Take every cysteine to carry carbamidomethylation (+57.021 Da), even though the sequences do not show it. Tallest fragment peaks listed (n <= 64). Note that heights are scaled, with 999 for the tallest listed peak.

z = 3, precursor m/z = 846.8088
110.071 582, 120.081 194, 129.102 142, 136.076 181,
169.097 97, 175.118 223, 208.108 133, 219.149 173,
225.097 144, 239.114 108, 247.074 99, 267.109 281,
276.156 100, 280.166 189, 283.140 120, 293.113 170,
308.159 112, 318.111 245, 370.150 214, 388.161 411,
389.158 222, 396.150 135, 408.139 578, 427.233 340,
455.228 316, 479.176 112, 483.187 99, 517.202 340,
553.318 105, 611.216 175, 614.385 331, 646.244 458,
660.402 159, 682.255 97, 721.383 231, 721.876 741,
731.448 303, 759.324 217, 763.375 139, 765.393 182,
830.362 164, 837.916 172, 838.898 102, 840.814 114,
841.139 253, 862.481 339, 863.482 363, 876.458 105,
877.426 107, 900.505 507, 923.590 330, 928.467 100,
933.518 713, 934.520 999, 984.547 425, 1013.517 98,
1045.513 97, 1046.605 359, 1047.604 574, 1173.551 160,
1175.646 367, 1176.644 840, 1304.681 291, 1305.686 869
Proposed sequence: QPVFVPAPGQVQETHPVLPLKEK
Conf.: tentative
Precursor neutral mass: 2537.405 Da
Fragment annotation: 110.071: H immonium, 120.081: F immonium, 129.102: y(1)-18, 208.108: b(2)-18, 276.156: y(2), 283.140: int PGQ, 308.159: b(3)-17, 455.228: b(4)-17, 553.318: b(5)-18, 614.385: y(5), 841.139: precursor-17(3+), 876.458: b(9)-17, 900.505: y(16)(2+), 923.590: y(8), 984.547: y(18)(2+)
Likely co-fragmented peptide: YSHEEIAMATVTALR [z=2] - 175.118: y(1), 388.161: b(3), 517.202: b(4), 646.244: b(5), 660.402: y(6), 759.324: b(6), 830.362: b(7), 862.481: y(8), 933.518: y(9), 1046.605: y(10), 1175.646: y(11), 1304.681: y(12)

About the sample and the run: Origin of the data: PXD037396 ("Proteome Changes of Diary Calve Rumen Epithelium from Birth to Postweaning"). The sample derives from Bos taurus. Rumen epithelium ground in liquid nitrogen, lysed in urea buffer, reduced, alkylated, acetone precipitated, trypsin digested and C18 desalted. Label-free nanoLC-MS/MS on a C18 column with a Q Exactive HF, data-dependent top-40 HCD. The sample: strain: Holstein; material: rumen epithelium. Cleaved with trypsin. Instrument: Q Exactive HF; fragmentation: HCD.